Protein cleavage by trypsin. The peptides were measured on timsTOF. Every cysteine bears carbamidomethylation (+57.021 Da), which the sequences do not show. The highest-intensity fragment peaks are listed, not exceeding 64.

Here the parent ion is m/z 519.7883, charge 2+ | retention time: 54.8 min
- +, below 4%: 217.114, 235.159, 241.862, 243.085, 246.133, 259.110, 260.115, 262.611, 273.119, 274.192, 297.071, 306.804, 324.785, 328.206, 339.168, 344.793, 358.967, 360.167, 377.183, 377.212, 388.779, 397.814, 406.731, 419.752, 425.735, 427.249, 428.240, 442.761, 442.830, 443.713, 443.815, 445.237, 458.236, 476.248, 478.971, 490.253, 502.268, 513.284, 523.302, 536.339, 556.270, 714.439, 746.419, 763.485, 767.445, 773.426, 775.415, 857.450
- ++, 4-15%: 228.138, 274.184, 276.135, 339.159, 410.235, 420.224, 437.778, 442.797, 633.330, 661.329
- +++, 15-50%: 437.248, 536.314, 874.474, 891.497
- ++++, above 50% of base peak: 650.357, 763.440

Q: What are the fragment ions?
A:
274.184	y2 +VR
437.248	y3 +Y
536.314	y4 +V
650.357	y5 +N
763.440	y6 +I
891.497	y7 +Q
276.135	b2 +FQ
420.224	y3-NH3
633.330	y5-NH3
746.419	y6-NH3
874.474	y7-NH3
259.110	b2-NH3
476.248	int. NVYV

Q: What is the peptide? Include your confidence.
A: {"FQINVYVR": "99%"}